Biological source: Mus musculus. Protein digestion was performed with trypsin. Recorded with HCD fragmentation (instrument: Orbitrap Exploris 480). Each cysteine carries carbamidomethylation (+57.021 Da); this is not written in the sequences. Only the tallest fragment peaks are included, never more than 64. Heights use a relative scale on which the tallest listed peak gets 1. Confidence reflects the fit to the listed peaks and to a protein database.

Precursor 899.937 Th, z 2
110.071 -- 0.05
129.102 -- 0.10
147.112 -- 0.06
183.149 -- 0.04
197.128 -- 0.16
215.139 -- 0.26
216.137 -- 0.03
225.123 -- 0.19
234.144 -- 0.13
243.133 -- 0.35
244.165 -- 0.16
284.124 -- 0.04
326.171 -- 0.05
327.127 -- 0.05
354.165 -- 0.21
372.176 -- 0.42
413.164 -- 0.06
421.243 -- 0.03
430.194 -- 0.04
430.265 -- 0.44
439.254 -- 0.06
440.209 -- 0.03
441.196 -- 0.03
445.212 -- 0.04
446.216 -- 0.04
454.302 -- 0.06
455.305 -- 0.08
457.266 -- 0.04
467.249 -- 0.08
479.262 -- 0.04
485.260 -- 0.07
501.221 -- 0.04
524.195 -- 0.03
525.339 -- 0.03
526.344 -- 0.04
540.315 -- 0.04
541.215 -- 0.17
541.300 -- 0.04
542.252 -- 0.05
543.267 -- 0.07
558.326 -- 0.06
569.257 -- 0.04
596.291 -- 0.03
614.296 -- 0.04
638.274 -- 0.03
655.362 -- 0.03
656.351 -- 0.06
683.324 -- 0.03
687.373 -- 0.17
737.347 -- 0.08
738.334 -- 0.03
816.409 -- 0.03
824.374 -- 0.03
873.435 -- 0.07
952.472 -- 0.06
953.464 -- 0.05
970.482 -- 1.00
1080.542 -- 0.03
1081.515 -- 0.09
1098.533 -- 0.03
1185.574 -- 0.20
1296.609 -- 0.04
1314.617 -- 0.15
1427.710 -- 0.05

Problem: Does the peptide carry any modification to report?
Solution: The answer is no.

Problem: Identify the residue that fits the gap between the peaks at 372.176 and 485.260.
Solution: Gap 113.084: leucine or isoleucine (L/I), residue mass 113.084.

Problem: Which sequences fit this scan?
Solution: ELEIESQPGEEQPVSK
Probability: 99%

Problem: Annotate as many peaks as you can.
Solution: y1 at 147.112, y2 at 234.144, y4 at 430.265, y5 at 558.326, y6 at 687.373, y7 at 816.409, y8 at 873.435, y9 at 970.482, y10 at 1098.533, y11 at 1185.574, y12 at 1314.617, y13 at 1427.710, b2 at 243.133, b3 at 372.176, b4 at 485.260, y1-18 at 129.102, y2-18 at 216.137, y5-18 at 540.315, y5-17 at 541.300, y9-18 at 952.472, y9-17 at 953.464, y10-17 at 1081.515, y12-18 at 1296.609, b2-18 at 225.123, b3-18 at 354.165, b4-18 at 467.249, b5-18 at 596.291, b6-18 at 683.324, a2 at 215.139, a4 at 457.266, int. PV at 197.128, int. PGE at 284.124, int. PGEE at 413.164, int. PGEEQP at 638.274

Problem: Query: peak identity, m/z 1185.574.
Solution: Ion: y11. m/z: 1185.574. Corresponds to the last 11 residues (SQPGEEQPVSK), charge 1+.

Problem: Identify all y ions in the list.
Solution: y1, y2, y4, y5, y6, y7, y8, y9, y10, y11, y12 and y13.

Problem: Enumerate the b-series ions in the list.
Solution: b2, b3 and b4.